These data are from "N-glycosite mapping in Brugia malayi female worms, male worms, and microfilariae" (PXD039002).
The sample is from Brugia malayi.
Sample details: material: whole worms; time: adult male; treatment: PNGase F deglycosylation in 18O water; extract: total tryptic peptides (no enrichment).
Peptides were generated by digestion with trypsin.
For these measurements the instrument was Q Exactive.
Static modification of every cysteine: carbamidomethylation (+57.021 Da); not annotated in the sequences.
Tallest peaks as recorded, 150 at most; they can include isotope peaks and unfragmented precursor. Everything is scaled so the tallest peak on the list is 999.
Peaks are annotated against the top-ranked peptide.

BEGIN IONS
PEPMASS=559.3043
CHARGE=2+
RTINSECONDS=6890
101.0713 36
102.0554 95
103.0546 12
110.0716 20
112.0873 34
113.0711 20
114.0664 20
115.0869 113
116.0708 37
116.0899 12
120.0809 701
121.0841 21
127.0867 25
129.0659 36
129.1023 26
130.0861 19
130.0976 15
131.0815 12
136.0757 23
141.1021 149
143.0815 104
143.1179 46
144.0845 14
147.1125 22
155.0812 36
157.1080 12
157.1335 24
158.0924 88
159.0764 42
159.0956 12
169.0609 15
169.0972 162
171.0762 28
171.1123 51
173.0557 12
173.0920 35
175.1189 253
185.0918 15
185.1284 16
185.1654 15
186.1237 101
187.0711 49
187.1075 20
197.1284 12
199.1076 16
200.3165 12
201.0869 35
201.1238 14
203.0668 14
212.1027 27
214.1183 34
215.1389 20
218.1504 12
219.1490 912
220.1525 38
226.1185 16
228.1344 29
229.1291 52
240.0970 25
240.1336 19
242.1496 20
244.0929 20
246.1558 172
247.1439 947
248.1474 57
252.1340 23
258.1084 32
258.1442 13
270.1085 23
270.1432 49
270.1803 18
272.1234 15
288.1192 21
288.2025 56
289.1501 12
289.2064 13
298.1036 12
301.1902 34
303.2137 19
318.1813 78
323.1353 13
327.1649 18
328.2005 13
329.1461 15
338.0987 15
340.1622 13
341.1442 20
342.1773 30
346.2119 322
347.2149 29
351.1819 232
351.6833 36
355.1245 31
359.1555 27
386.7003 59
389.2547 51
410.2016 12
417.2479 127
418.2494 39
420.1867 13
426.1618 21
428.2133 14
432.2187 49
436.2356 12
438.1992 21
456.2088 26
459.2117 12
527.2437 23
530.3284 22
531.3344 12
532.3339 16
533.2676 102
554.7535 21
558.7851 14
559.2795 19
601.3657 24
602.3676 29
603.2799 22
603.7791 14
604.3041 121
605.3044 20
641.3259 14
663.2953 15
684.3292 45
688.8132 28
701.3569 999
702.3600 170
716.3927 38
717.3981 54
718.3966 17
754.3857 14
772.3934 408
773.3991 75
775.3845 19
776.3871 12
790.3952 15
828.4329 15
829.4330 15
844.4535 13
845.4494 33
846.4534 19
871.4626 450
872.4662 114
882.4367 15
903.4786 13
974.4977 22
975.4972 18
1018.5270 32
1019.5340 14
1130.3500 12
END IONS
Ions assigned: 701.3569 y7 | 247.1439 b2 | 219.1490 a2 | 120.0809 F immonium | 871.4626 y9 | 772.3934 y8 | 346.2119 b3 | 175.1189 y1 | 351.1819 y7^2 | 246.1558 y2 | 702.3600 y7+i | 169.0972 int(AP) | 141.1021 int(AP-CO) | 417.2479 b4 | 604.3041 y6 | 872.4662 y9+i | 533.2676 y5 | 102.0554 E immonium | 158.0924 y1-NH3 | 318.1813 int(FVA) | 773.3991 y8+i | 386.7003 y8^2 | 248.1474 b2+i | 389.2547 a4 | 171.1123 int(VA) | 187.0711 int(GE) | 432.2187 y4 | 270.1432 int(PAT) | 143.1179 int(VA-CO) | 684.3292 y7-NH3 | 159.0764 int(TG) | 418.2494 b4+i | 220.1525 a2+i | 155.0812 int(AT-H2O) | 351.6833 y7^2+i | 173.0920 int(AT) | 201.0869 int(EA) | 112.0873 R-NH3 immonium | 258.1084 int(GEA) | 1018.5270 y10 | 342.1773 y7-H2O^2 | 347.2149 b3+i | 359.1555 int(ATGE) | 456.2088 int(PATGE) | 240.0970 int(GEA-H2O) | 252.1340 int(PAT-H2O) | 270.1085 int(TGE-H2O) | 527.2437 int(PATGEA) | 288.1192 int(TGE) | 121.0841 F immonium+i | 605.3044 y6+i | 240.1336 int(APA) | 327.1649 int(PATG) | 169.0609 int(GE-H2O) | 754.3857 y8-H2O | 1019.5340 y10+i | 328.2005 b3-H2O | 159.0956 y1-NH3+i | 436.2356 y9^2 | 157.1080 y1-H2O | 131.0815 int(TG-CO)
Assignment: VFVAPATGEAR (0.99)
Monoisotopic mass: 1116.5928 Da | Mass error: +1.2 ppm | Matched intensity: 79% | Bonds covered: 9 of 10 | Precursor neutral mass: 1116.594 Da
Probable co-eluting peptide: AAEQDAIELR (2+, m/z 558.29): 143.0815 b2 | 272.1234 b3 | 288.2025 y2 | 530.3284 y4 | 601.3657 y5 | 716.3927 y6 | 844.4535 y7